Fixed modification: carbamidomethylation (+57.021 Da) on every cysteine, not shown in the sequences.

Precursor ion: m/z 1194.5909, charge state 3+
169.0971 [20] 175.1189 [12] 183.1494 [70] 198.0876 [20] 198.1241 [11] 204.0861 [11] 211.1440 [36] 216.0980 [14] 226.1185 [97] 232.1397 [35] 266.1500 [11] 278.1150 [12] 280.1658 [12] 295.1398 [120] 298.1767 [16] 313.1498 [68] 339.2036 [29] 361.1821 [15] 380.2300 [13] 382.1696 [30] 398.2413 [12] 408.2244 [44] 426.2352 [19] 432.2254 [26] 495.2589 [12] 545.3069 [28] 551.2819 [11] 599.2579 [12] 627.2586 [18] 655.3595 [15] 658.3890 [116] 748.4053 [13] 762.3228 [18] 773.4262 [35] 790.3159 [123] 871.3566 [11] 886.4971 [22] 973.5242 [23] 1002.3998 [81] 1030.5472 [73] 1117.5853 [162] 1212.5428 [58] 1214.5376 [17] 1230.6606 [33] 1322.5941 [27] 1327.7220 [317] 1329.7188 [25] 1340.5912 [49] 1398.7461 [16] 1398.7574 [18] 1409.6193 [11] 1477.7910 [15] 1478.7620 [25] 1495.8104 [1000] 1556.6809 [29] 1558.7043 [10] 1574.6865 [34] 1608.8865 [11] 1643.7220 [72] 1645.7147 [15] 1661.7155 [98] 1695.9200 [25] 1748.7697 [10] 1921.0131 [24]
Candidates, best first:
#1 MTEQHYPDPIQSFSPQSIPAPLSGSIDILAEGR: confident, 99%
Chemical formula: C158H245N41O52S | Calculated monoisotopic mass: 3580.7508 Da | Precursor mass error: +0.0 ppm | Share of listed intensity explained: 93% | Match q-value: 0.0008 | Measured neutral mass: 3580.751 Da
What each peak is:
| m/z | ion |
|---|---|
| 1495.8104 | y15 |
| 1327.7220 | y13 |
| 1117.5853 | y11 |
| 790.3159 | b6 |
| 295.1398 | int(SPQ-H2O) |
| 658.3890 | y6 |
| 1661.7155 | b14 |
| 226.1185 | int(PQ) |
| 1002.3998 | b8 |
| 1030.5472 | y10 |
| 1643.7220 | b14-H2O |
| 183.1494 | int(PI-CO) |
| 313.1498 | int(SPQ) |
| 1212.5428 | b10 |
| 1340.5912 | b11 |
| 211.1440 | int(PI) |
| 232.1397 | y2 |
| 773.4262 | y7 |
| 1574.6865 | b13 |
| 1230.6606 | y12 |
| 339.2036 | int(PIQ) |
| 1556.6809 | b13-H2O |
| 545.3069 | y5 |
| 1322.5941 | b11-H2O |
| 432.2254 | y4 |
| 1478.7620 | y15-NH3 |
| 1695.9200 | y17 |
| 1921.0131 | y19 |
| 973.5242 | y9 |
| 886.4971 | y8 |
| 169.0971 | int(PA) |
| 198.0876 | int(QS-H2O) |
| 426.2352 | int(PIQS) |
| 1398.7574 | y14 |
| 762.3228 | a6 |
| 627.2586 | b5 |
| 298.1767 | int(SIP) |
| 655.3595 | y13-H2O++ |
| 1477.7910 | y15-H2O |
| 361.1821 | y3 |
| 216.0980 | int(QS) |
| 748.4053 | y15++ |
| 599.2579 | a5 |
| 175.1189 | y1 |
| 280.1658 | int(SIP-H2O) |
| 198.1241 | int(PQ-CO) |
| 1608.8865 | y16 |
| 551.2819 | int(PDPIQ) |
| 1409.6193 | b12-H2O |
| 266.1500 | int(PAP) |

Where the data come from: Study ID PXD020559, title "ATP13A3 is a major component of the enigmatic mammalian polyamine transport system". Sample from Cricetulus griseus. Experimental condition: strain: CHO cells; material: cells; extract: membrane fraction. Protein digestion was performed with trypsin. Spectrometer: Q Exactive HF. The peak lists were processed by MaxQuant, which moves fragments of known charge to their 1+ m/z.